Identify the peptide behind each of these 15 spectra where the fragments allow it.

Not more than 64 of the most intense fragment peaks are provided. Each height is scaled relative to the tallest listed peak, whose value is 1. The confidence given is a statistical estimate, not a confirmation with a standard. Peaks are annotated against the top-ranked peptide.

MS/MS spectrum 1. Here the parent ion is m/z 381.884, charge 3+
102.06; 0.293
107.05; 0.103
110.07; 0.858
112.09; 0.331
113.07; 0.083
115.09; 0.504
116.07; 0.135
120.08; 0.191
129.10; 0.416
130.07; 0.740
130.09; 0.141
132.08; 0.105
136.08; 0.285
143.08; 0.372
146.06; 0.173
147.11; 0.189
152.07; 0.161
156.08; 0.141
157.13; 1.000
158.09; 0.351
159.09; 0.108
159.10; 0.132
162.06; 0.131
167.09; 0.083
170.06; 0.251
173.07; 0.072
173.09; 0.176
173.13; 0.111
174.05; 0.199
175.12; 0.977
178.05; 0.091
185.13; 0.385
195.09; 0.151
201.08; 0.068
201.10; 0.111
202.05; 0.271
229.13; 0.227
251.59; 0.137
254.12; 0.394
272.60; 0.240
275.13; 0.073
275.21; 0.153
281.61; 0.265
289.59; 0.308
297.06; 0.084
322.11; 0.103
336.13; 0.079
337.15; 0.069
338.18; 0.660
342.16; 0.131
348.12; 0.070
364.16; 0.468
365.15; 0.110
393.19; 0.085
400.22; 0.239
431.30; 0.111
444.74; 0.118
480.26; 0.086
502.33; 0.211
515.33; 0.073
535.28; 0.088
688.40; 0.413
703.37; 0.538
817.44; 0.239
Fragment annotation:
* 147.11 = y1+ +K
* 275.21 = y2+ +K
* 431.30 = y4+ +GV
* 502.33 = y5+ +A
* 688.40 = y7+ +GE
* 817.44 = y8+ +E
* 444.74 = y9++ +A
* 480.26 = y10++ +A
* 185.13 = b2+ +AL
* 129.10 = y1-H2O+
* 130.09 = y1-NH3+
* 400.22 = y8-H2O++
* 157.13 = a2+
* 102.06 = E immonium
Candidate: ALAAEGEAGVKK (confidence 99%)
Formula: C49H86N14O17 | Calculated monoisotopic mass: 1142.6295 Da

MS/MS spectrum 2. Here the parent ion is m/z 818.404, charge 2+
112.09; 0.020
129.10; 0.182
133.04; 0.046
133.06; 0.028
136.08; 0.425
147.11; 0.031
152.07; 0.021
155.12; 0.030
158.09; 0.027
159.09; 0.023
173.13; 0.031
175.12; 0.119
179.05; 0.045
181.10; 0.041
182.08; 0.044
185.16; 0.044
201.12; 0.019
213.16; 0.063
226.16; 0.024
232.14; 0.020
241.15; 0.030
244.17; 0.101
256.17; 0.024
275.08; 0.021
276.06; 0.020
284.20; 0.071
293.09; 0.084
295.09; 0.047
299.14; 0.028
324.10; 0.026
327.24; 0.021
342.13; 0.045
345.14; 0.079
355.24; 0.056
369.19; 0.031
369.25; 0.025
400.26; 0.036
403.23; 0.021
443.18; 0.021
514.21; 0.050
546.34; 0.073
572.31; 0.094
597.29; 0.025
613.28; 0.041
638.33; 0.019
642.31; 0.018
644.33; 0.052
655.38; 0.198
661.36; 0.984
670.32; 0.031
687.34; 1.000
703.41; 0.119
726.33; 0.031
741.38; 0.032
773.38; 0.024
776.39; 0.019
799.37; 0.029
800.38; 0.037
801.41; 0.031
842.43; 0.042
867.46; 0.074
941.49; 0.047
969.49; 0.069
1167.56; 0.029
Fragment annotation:
* 147.11 = y1+ +K
* 244.17 = y2+ +P
* 644.33 = y6+
* 969.49 = y9+ +PVE
* 129.10 = y1-H2O+
* 226.16 = y2-H2O+
* 136.08 = Y immonium
* 159.09 = W immonium
Candidate: KTSYWPVEAEAEPK selected as M+1 (confidence 30%) or something unlisted (confidence 70%)

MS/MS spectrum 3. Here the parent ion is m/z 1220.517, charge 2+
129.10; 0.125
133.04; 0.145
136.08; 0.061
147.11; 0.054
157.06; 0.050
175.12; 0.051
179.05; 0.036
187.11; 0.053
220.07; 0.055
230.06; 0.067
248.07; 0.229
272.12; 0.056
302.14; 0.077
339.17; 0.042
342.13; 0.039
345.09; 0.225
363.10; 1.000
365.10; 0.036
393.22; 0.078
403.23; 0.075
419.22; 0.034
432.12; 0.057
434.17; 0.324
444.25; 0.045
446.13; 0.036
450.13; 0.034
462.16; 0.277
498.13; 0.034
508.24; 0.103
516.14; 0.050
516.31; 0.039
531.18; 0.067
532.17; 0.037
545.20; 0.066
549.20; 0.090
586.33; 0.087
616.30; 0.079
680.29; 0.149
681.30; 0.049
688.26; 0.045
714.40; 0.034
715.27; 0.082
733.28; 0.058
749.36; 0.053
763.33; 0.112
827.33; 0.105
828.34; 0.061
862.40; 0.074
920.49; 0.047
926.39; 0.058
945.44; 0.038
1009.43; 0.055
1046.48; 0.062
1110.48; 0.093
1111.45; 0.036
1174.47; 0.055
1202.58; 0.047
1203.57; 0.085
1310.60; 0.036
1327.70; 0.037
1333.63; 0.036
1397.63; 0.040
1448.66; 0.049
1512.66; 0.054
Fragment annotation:
* 147.11 = y1+ +K
* 393.22 = y3+ +M(ox)V
* 508.24 = y4+ +D
* 680.29 = y6+ +GD
* 1174.47 = y10+
* 248.07 = b2+ +C(cam)S
* 363.10 = b3+ +D
* 462.16 = b4+ +V
* 549.20 = b5+ +S
* 129.10 = y1-H2O+
* 444.25 = y4-CH4SO+
* 616.30 = y6-CH4SO+
* 1009.43 = y9-CH4SO+
* 1110.48 = y10-CH4SO+
* 1310.60 = y12-CH4SO+
* 1397.63 = y13-CH4SO+
* 1512.66 = y14-CH4SO+
* 230.06 = b2-H2O+
* 345.09 = b3-H2O+
* 531.18 = b5-H2O+
* 733.28 = b7-H2O+
* 133.04 = a1+
* 220.07 = a2+
* 434.17 = a4+
* 187.11 = internal VS
* 302.14 = internal SDV
Candidate: C(cam)SDVSTTIDSSLTM(diox)VMGDDM(ox)VK (confidence 25%) or C(cam)SDVSTTIDSSLTMVM(diox)GDDM(ox)VK (confidence 15%) or something unlisted (confidence 60%)
The site of the modification is ambiguous.

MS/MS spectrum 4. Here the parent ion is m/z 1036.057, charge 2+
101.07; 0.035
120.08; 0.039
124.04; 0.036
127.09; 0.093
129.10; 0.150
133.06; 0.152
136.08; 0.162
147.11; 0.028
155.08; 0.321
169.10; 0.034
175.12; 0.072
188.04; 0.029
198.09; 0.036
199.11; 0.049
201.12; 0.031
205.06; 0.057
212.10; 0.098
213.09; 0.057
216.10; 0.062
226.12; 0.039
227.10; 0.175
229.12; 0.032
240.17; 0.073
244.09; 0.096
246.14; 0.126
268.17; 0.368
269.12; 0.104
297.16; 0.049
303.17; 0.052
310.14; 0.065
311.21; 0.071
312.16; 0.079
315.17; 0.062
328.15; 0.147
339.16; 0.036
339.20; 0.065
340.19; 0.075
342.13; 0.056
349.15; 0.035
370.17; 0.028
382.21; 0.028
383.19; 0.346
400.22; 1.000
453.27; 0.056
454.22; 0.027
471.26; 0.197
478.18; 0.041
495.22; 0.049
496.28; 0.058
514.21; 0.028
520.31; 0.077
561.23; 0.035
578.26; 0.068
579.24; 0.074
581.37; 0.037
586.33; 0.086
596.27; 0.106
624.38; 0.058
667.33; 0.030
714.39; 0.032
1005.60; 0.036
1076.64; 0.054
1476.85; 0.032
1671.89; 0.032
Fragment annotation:
* 133.06 = y1+ +N
* 246.14 = y2+ +L
* 303.17 = y3+ +G
* 400.22 = y4+ +P
* 471.26 = y5+ +A
* 155.08 = b2+ +GP
* 269.12 = b3+ +N
* 495.22 = b5+ +PE
* 596.27 = b6+ +T
* 1671.89 = b16+
* 229.12 = y2-NH3+
* 382.21 = y4-H2O+
* 383.19 = y4-NH3+
* 349.15 = b4-NH3+
* 578.26 = b6-H2O+
* 579.24 = b6-NH3+
* 127.09 = a2+
* 169.10 = internal AP
* 199.11 = internal TP
* 212.10 = internal PN
* 213.09 = internal PD
* 226.12 = internal APG
* 227.10 = internal PE
* 268.17 = internal PGL
* 310.14 = internal PET-H2O
* 312.16 = internal PDV
* 328.15 = internal PET
* 339.20 = internal IAPG
* 340.19 = internal PEI
* 453.27 = internal PEIL
* 496.28 = internal PDVIA
* 581.37 = internal PEILK
* 667.33 = internal PETPEI
Candidate: GPNPETPEILKPDVIAPGLN (confidence 90%)
Formula: C93H151N23O30 | Calculated monoisotopic mass: 2070.0997 Da

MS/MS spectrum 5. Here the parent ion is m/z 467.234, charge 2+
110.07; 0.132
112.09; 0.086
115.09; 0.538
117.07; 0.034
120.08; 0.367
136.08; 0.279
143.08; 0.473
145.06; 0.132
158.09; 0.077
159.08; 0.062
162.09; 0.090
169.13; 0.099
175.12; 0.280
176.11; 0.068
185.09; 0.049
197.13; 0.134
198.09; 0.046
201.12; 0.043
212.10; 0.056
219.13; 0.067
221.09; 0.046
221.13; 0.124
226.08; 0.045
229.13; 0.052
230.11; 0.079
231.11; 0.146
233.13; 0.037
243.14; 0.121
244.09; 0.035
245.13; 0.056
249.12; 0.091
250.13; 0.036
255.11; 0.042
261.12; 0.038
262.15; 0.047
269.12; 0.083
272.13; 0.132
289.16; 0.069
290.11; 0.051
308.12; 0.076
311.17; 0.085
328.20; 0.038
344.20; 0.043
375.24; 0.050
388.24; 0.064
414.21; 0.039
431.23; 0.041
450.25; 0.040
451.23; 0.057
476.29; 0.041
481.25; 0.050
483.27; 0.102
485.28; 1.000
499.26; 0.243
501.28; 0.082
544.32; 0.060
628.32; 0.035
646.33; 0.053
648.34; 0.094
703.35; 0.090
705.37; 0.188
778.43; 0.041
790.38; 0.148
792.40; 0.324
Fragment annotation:
* 175.12 = y1+ +R
* 289.16 = y2+ +N
* 646.33 = y5+ +SRN
* 703.35 = y6+ +G
* 790.38 = y7+ +S
* 143.08 = b2+ +AA
* 230.11 = b3+ +S
* 158.09 = y1-NH3+
* 272.13 = y2-NH3+
* 628.32 = y5-H2O+
* 212.10 = b3-H2O+
* 269.12 = b4-H2O+
* 115.09 = a2+
* 112.09 = R-NH3 immonium
Candidate: AASGSRNNR selected as M+1 (confidence 90%)
Formula: C34H61N17O14 | Calculated monoisotopic mass: 931.4584 Da

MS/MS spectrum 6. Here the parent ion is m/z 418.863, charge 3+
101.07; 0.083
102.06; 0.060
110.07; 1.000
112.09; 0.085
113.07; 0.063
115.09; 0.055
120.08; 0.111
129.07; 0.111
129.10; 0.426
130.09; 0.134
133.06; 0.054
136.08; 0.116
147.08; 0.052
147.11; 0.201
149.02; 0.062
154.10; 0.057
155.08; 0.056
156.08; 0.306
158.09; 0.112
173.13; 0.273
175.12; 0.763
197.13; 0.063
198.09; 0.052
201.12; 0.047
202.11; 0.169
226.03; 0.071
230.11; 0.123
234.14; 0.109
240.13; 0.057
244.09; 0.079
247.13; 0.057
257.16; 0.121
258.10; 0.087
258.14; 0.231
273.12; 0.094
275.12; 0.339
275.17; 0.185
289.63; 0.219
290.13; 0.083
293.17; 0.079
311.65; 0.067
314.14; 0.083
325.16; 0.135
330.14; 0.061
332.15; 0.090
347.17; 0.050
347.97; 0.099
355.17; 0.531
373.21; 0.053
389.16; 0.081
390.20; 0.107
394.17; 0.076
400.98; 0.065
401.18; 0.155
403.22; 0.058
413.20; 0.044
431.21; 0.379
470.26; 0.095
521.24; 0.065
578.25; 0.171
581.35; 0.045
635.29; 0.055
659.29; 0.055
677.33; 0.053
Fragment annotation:
* 147.11 = y1+ +K
* 275.17 = y2+ +Q
* 390.20 = y3+ +N(deam)
* 521.24 = y4+ +M
* 677.33 = y6+ +VG
* 275.12 = b2+ +HH
* 332.15 = b3+ +G
* 431.21 = b4+ +V
* 578.25 = b5+ +M(ox)
* 289.63 = b5++
* 129.10 = y1-H2O+
* 130.09 = y1-NH3+
* 257.16 = y2-H2O+
* 258.14 = y2-NH3+
* 314.14 = b3-H2O+
* 413.20 = b4-H2O+
* 247.13 = a2+
* 403.22 = a4+
* 101.07 = Q immonium
* 110.07 = H immonium
Candidate: HHGVM(ox)VGMN(deam)QK (confidence 98%)
Formula: C51H83N17O16S2 | Calculated monoisotopic mass: 1253.5645 Da

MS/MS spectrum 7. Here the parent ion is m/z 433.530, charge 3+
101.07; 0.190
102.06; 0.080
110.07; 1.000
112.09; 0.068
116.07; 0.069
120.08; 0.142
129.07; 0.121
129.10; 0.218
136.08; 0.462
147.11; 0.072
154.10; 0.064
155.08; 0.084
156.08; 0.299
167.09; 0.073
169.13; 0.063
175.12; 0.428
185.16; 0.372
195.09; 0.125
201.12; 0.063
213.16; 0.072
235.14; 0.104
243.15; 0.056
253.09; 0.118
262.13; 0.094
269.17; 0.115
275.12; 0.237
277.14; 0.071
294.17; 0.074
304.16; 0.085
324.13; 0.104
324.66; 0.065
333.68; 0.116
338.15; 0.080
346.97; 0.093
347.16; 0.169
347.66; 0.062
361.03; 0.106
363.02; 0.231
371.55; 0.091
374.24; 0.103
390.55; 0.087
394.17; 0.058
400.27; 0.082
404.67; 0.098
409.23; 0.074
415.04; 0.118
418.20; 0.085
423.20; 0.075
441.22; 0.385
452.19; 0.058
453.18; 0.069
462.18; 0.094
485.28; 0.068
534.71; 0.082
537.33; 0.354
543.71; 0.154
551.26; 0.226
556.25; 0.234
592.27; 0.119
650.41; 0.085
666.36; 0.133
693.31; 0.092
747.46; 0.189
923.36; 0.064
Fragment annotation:
* 175.12 = y1+ +R
* 304.16 = y2+ +E
* 441.22 = y3+ +H
* 556.25 = y4+ +N(deam)
* 693.31 = y5+ +H
* 347.16 = y5++
* 404.67 = y6++ +D
* 923.36 = y7+ +D
* 462.18 = y7++
* 543.71 = y8++ +Y
* 213.16 = b2+ +IV
* 338.15 = y5-H2O++
* 453.18 = y7-H2O++
* 534.71 = y8-H2O++
* 185.16 = a2+
* 253.09 = internal DH
* 102.06 = E immonium
* 110.07 = H immonium
* 112.09 = R-NH3 immonium
* 136.08 = Y immonium
Candidate: IVYDDHN(deam)HER (confidence 99%)
Formula: C55H79N17O20 | Calculated monoisotopic mass: 1297.5687 Da

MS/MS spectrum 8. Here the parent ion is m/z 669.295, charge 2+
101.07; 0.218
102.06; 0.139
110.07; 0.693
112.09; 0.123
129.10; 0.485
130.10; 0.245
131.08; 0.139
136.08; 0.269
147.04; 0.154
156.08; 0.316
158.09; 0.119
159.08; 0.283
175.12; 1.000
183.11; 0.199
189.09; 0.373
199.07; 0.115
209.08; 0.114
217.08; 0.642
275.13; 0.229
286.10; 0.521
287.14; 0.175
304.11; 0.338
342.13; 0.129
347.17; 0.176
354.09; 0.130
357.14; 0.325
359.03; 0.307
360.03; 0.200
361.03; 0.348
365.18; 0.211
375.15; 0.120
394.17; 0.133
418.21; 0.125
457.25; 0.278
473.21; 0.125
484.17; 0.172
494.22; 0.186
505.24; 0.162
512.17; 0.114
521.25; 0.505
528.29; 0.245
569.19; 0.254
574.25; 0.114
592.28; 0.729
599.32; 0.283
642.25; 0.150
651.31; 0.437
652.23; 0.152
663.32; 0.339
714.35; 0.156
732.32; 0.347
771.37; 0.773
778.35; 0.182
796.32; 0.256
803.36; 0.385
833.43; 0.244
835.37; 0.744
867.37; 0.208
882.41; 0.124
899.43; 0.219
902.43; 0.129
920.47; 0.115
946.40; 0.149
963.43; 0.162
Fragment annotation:
* 521.25 = y5+
* 663.32 = y7+ +AA
* 778.35 = y8+ +D
* 835.37 = y9+ +G
* 963.43 = y10+ +Q
* 217.08 = b2+ +SE
* 304.11 = b3+ +S
* 375.15 = b4+ +A
* 457.25 = y5-CH4SO+
* 528.29 = y6-CH4SO+
* 599.32 = y7-CH4SO+
* 714.35 = y8-CH4SO+
* 771.37 = y9-CH4SO+
* 899.43 = y10-CH4SO+
* 946.40 = y10-NH3+
* 473.21 = y10-H2O++
* 199.07 = b2-H2O+
* 286.10 = b3-H2O+
* 357.14 = b4-H2O+
* 189.09 = a2+
* 287.14 = internal SAQ
* 101.07 = Q immonium
* 102.06 = E immonium
Candidate: SESAQGDAAGAM(ox)GR(me) (confidence 40%) or something unlisted (confidence 60%)

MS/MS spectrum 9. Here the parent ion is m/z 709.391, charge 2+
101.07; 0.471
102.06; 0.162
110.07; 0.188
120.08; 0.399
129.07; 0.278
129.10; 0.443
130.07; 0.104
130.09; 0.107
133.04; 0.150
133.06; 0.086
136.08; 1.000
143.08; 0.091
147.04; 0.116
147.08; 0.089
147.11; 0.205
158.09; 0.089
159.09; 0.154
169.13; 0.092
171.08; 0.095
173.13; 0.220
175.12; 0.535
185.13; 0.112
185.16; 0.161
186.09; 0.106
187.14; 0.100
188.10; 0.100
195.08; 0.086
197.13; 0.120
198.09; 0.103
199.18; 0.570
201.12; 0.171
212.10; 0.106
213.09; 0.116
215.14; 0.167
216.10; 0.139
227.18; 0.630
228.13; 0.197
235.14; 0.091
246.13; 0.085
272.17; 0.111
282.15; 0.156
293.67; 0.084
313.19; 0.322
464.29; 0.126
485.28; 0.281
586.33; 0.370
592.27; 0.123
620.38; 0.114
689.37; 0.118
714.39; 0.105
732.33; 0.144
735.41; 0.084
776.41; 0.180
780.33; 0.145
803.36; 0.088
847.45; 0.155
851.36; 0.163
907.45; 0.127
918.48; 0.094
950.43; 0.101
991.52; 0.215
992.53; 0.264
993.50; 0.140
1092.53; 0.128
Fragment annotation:
* 147.11 = y1+ +K
* 464.29 = y4+ +AFV
* 620.38 = y6+ +GV
* 735.41 = y7+ +D
* 907.45 = y9+ +GN(deam)
* 1092.53 = y11+ +GQ
* 227.18 = b2+ +IL
* 129.10 = y1-H2O+
* 130.09 = y1-NH3+
* 199.18 = a2+
* 228.13 = internal GVA
* 101.07 = Q immonium
* 120.08 = F immonium
Candidate: ILVGQGN(deam)DGVAFVK (confidence 95%)
Formula: C64H104N16O20 | Calculated monoisotopic mass: 1416.7613 Da

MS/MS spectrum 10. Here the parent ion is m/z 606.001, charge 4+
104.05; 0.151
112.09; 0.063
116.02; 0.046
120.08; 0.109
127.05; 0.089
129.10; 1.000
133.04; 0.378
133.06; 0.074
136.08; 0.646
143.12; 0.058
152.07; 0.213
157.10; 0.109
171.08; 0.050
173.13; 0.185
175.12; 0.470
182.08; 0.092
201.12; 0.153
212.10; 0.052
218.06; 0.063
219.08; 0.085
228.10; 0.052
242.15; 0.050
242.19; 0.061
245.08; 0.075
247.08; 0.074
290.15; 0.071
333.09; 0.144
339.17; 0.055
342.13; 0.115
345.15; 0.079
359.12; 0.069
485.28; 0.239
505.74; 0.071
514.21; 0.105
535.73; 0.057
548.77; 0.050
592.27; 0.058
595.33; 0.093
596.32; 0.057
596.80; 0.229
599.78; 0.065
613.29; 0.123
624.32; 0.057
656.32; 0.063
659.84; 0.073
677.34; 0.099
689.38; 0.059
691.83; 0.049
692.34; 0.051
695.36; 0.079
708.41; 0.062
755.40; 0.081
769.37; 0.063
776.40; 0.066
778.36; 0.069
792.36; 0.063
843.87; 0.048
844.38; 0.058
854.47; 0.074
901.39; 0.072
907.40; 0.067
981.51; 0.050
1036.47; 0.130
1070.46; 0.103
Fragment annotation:
* 677.34 = y6+
* 339.17 = y6++
* 792.36 = y7+ +D
* 907.40 = y8+ +D
* 1070.46 = y9+ +Y
* 535.73 = y9++
* 599.78 = y10++ +K
* 656.32 = y11++ +I
* 778.36 = y13++ +DE
* 843.87 = y14++ +M
* 901.39 = y15++ +D
* 157.10 = b2+ +GV
* 129.10 = a2+
* 333.09 = internal C(cam)GD
* 104.05 = M immonium
* 133.04 = C(cam) immonium
* 136.08 = Y immonium
Candidate: GVC(cam)GDMDMDEIKYDDGNC(cam)K(me)GK (confidence 65%) or something unlisted (confidence 35%)

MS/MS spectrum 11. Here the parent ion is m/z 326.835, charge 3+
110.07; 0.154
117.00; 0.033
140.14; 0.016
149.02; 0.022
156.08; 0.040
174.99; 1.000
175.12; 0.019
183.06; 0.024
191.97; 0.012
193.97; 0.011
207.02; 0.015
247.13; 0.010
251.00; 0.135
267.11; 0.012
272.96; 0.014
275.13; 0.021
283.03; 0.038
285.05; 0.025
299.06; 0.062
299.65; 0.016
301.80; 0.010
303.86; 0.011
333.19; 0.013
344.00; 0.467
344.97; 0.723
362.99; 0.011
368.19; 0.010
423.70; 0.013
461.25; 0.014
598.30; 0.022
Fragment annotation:
* 175.12 = y1+ +R
* 333.19 = y3+ +AS
* 461.25 = y4+ +Q
* 598.30 = y5+ +H
* 299.65 = y5++
* 368.19 = y6++ +H
* 423.70 = y7-H2O++
* 110.07 = H immonium
Candidate: IEHHQASR selected as M+1 (confidence 90%)
Formula: C40H64N16O13 | Calculated monoisotopic mass: 976.4839 Da

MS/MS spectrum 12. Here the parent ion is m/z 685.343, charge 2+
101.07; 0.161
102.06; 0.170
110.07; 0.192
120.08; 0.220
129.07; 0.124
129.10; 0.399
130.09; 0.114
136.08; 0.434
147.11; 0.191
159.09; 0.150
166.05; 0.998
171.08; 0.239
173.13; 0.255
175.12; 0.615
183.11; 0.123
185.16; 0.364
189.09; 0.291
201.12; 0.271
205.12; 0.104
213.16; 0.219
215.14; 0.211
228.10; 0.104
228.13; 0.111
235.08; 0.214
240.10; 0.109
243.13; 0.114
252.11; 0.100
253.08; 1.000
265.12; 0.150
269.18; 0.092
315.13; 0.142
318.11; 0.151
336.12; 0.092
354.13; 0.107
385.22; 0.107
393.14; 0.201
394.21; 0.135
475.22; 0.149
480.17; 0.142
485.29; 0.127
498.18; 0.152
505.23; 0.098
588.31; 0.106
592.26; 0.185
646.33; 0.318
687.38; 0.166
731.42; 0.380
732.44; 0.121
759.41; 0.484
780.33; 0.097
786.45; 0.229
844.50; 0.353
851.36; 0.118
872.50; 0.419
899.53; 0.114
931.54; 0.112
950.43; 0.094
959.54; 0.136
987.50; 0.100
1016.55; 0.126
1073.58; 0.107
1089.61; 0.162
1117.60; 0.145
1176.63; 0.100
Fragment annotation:
* 166.05 = y1+ +M(ox)
* 253.08 = y2+ +S
* 354.13 = y3+ +T
* 498.18 = y5+ +SG
* 385.22 = b3+ +RVE
* 646.33 = b5+ +FN
* 759.41 = b6+ +I
* 872.50 = b7+ +I
* 959.54 = b8+ +S
* 1016.55 = b9+ +G
* 1117.60 = b10+ +T
* 189.09 = y2-CH4SO+
* 235.08 = y2-H2O+
* 336.12 = y3-H2O+
* 393.14 = y4-H2O+
* 480.17 = y5-H2O+
* 731.42 = a6+
* 844.50 = a7+
* 931.54 = a8+
* 1089.61 = a10+
* 102.06 = E immonium
* 120.08 = F immonium
Candidate: RVEFNIISGTSM(ox) (confidence 99%)
Formula: C58H96N16O20S | Calculated monoisotopic mass: 1368.6708 Da

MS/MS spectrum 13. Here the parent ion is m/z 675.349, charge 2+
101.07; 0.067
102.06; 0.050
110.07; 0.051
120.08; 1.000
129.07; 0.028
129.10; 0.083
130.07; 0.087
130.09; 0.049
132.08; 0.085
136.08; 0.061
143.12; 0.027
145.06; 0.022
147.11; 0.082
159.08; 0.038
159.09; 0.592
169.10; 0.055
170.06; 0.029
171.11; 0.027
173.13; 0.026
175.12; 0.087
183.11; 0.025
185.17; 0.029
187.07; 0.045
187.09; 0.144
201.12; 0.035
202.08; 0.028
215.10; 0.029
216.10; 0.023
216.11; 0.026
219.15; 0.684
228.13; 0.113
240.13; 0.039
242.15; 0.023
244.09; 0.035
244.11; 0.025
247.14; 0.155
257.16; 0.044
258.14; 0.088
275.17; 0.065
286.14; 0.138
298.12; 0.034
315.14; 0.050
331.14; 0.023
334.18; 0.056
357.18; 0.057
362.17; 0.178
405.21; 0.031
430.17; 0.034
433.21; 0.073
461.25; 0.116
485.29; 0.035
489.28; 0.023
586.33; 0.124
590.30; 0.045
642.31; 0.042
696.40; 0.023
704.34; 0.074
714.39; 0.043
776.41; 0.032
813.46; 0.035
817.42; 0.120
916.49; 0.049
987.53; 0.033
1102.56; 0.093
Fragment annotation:
* 147.11 = y1+ +K
* 275.17 = y2+ +Q
* 461.25 = y3+ +W
* 590.30 = y4+ +E
* 704.34 = y5+ +N
* 817.42 = y6+ +L
* 916.49 = y7+ +V
* 987.53 = y8+ +A
* 1102.56 = y9+ +D
* 247.14 = b2+ +FV
* 362.17 = b3+ +D
* 433.21 = b4+ +A
* 129.10 = y1-H2O+
* 130.09 = y1-NH3+
* 257.16 = y2-H2O+
* 258.14 = y2-NH3+
* 219.15 = a2+
* 334.18 = a3+
* 405.21 = a4+
* 143.12 = internal AV-CO
* 159.08 = internal DA-CO
* 171.11 = internal AV
* 187.07 = internal DA
* 215.10 = internal VD
* 216.10 = internal NE-CO
* 228.13 = internal LN
* 244.09 = internal NE
* 286.14 = internal VDA
* 315.14 = internal WQ
* 357.18 = internal LNE
* 430.17 = internal NEW
* 101.07 = Q immonium
* 102.06 = E immonium
* 120.08 = F immonium
* 159.09 = W immonium
Candidate: FVDAVLNEWQK selected as M+1 (confidence 99%)
Formula: C63H93N15O18 | Calculated monoisotopic mass: 1347.6823 Da

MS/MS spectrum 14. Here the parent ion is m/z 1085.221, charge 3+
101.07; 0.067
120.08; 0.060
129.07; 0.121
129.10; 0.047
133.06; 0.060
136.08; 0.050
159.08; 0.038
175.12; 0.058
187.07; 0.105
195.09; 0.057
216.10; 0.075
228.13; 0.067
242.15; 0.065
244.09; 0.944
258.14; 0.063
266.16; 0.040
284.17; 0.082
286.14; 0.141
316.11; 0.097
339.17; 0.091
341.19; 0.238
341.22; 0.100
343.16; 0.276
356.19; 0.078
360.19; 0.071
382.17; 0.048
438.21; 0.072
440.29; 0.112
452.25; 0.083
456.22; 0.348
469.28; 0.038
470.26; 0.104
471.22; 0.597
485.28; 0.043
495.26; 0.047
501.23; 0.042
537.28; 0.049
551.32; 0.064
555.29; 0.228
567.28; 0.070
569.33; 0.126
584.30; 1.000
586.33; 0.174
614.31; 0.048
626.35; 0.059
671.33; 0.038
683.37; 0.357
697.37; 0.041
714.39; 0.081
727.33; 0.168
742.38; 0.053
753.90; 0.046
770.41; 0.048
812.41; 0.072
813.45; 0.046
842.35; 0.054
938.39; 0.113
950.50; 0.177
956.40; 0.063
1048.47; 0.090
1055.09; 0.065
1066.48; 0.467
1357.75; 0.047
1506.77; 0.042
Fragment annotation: no assignments
Candidate: no reliable match

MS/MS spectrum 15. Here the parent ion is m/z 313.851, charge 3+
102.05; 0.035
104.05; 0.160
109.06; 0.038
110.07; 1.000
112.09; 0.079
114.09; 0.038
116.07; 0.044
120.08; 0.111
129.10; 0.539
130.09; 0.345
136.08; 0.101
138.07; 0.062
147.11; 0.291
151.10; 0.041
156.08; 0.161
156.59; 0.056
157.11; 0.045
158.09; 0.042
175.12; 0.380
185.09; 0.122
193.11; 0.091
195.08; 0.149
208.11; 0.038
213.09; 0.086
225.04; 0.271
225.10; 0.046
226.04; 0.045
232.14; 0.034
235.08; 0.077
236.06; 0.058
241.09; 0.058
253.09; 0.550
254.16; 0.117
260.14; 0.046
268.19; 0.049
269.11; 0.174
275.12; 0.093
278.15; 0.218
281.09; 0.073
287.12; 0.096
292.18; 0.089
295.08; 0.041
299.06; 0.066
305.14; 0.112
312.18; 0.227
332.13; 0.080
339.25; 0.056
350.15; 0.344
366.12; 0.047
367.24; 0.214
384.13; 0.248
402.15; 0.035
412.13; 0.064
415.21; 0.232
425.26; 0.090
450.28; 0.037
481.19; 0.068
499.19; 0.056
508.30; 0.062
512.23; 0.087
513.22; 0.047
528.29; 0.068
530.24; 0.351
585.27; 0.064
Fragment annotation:
* 175.12 = y1+ +R
* 312.18 = y2+ +H
* 156.59 = y2++
* 425.26 = y3+ +I
* 254.16 = b2+ +RP
* 367.24 = b3+ +I
* 157.11 = y1-H2O+
* 158.09 = y1-NH3+
* 508.30 = y4-CH4SO+
* 450.28 = b4-CH4SO+
* 339.25 = a3+
* 292.18 = precursor-CH4SO+++
* 104.05 = M immonium
* 110.07 = H immonium
* 112.09 = R-NH3 immonium
Candidate: RPIM(ox)IHR selected as M+1 (confidence 95%)
Formula: C40H71N15O9S | Calculated monoisotopic mass: 937.5280 Da

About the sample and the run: The sample was obtained from Arabidopsis thaliana. Digestion protease: trypsin. Peptides were fragmented with HCD and the spectra were recorded on Q Exactive HF-X.